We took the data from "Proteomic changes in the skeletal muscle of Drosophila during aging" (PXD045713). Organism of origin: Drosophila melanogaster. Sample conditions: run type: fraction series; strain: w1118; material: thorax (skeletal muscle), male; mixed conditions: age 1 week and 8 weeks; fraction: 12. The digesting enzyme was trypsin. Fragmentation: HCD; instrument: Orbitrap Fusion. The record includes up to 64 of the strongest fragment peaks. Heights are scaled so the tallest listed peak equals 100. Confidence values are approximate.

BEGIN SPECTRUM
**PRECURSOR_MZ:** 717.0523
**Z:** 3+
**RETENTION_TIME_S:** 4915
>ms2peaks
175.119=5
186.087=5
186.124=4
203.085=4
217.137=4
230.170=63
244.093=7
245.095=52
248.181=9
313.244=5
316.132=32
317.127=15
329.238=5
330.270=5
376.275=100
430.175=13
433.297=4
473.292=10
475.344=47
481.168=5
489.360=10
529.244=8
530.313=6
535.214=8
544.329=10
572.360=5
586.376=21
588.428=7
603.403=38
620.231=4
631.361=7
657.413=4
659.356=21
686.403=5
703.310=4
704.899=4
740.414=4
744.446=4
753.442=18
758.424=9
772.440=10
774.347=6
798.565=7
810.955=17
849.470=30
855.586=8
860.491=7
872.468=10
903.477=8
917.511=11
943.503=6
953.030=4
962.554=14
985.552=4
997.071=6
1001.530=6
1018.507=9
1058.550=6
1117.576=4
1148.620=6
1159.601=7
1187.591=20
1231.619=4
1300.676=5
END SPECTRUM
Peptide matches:
1. (ac)-AMANVDK(tmt)GELMDQVK(tmt) | confident, 99%
Modifications: acetylation on the N-terminus, a TMT 6/10/11-plex tag on K7 and a TMT 6/10/11-plex tag on K15
Elemental formula: C86[13C]8H159N21[15N]2O29S2
Share of listed intensity explained: 77%
Protein: Mitochondrial import inner membrane translocase subunit (Dmel\CG34132, Q0E8V7)
Location: 2-16
Species: Drosophila melanogaster
Observed mass: 2148.135 Da
Residues whose order the peaks leave open: A1-M2, M11-D12
Peak identities: 376.275 -> y1, 230.170 -> whole tag, 245.095 -> b2, 475.344 -> y2, 603.403 -> y3, 316.132 -> b3, 849.470 -> y5, 586.376 -> y3-NH3, 659.356 -> DK(tmt)GE internal, 1187.591 -> b9, 753.442 -> y9^2+, 810.955 -> y10^2+, 317.127 -> MAN internal, 962.554 -> y6, 430.175 -> b4, 917.511 -> y12^2+, 544.329 -> K(tmt)GE internal, 473.292 -> DK(tmt) internal, 529.244 -> b5, 244.093 -> DQ internal, 860.491 -> y11^2+, 1159.601 -> a9, 1148.620 -> y8, 530.313 -> DK(tmt)G internal, 1058.550 -> b8, 1001.530 -> b7, 572.360 -> VDK(tmt) internal, 686.403 -> NVDK(tmt) internal, 186.087 -> AN internal, 1300.676 -> b10, 657.413 -> K(tmt)GEL internal, 203.085 -> MA internal, 953.030 -> y13^2+